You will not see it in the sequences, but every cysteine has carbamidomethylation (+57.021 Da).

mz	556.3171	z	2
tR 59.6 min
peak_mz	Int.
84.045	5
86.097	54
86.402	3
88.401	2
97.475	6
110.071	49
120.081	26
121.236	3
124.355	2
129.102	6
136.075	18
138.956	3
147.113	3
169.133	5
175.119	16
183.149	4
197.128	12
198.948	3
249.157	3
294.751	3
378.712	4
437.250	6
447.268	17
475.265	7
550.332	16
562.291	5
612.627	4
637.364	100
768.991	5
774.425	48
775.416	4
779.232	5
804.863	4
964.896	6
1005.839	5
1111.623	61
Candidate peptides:
  [Gln->pyro-Glu]-QLLHSLYVR	99%
Mods: cyclisation to pyroglutamate on the N-terminus; Precursor mass error: +1.0 ppm; Share of listed intensity explained: 79%; Bond coverage: 5 of 8; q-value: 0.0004
Fragment annotation: y1 = 175.119, y3 = 437.250, y4 = 550.332, y5 = 637.364, y6 = 774.425, b4 = 475.265, b5 = 562.291, y6-18^2 = 378.712, a1 = 84.045, a2 = 197.128, a4 = 447.268, p = 1111.623, imm(L/I) = 86.097, imm(H) = 110.071, imm(Y) = 136.075

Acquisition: The specimen is from Paramecium tetraurelia. The proteins underwent trypsin digestion. The instrument was timsTOF Pro 2.